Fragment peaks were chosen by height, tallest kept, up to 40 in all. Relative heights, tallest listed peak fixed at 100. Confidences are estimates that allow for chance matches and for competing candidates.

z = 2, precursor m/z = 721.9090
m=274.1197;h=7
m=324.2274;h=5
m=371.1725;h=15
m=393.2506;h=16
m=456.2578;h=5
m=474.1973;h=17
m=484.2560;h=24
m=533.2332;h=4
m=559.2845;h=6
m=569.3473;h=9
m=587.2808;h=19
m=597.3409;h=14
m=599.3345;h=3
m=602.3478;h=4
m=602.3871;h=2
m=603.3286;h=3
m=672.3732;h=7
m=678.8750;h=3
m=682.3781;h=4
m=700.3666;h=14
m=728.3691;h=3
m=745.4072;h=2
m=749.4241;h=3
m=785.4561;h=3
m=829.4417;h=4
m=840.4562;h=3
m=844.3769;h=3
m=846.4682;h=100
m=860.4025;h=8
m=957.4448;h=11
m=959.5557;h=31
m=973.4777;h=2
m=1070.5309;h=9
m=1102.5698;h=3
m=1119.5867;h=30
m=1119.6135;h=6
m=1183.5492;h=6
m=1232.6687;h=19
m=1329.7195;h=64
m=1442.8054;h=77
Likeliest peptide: LPLC(cam)LPFNDIIK (firm)
Elemental formula: C68H111N15O17S
Calculated mass: 1441.8003 Da
Mass error: +2.2 ppm
Intensity explained: 82%
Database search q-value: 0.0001
Neutral mass: 1441.803 Da
Peaks accounted for:
m=274.1197;h=7 <int LC(cam)>
m=324.2274;h=5 <b(3)>
m=371.1725;h=15 <int PLC(cam)>
m=393.2506;h=16 <n/a>
m=456.2578;h=5 <n/a>
m=474.1973;h=17 <int PFND>
m=484.2560;h=24 <b(4)>
m=533.2332;h=4 <n/a>
m=559.2845;h=6 <n/a>
m=569.3473;h=9 <a(5)>
m=587.2808;h=19 <int PFNDI>
m=597.3409;h=14 <b(5)>
m=599.3345;h=3 <n/a>
m=602.3478;h=4 <y(5)>
m=602.3871;h=2 <n/a>
m=603.3286;h=3 <n/a>
m=672.3732;h=7 <n/a>
m=678.8750;h=3 <n/a>
m=682.3781;h=4 <n/a>
m=700.3666;h=14 <int PFNDII>
m=728.3691;h=3 <n/a>
m=745.4072;h=2 <n/a>
m=749.4241;h=3 <y(6)>
m=785.4561;h=3 <n/a>
m=829.4417;h=4 <y(7)-17>
m=840.4562;h=3 <n/a>
m=844.3769;h=3 <n/a>
m=846.4682;h=100 <y(7)>
m=860.4025;h=8 <n/a>
m=957.4448;h=11 <n/a>
m=959.5557;h=31 <y(8)>
m=973.4777;h=2 <n/a>
m=1070.5309;h=9 <b(9)>
m=1102.5698;h=3 <n/a>
m=1119.5867;h=30 <y(9)>
m=1119.6135;h=6 <n/a>
m=1183.5492;h=6 <n/a>
m=1232.6687;h=19 <y(10)>
m=1329.7195;h=64 <y(11)>
m=1442.8054;h=77 <parent>

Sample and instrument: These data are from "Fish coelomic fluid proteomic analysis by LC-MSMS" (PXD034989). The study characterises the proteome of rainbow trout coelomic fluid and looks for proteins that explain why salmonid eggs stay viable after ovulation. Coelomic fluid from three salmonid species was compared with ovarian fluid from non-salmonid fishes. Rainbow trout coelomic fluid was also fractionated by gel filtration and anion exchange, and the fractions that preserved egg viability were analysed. Cleavage enzyme: trypsin. The mass spectrometer used for acquisition was timsTOF Pro.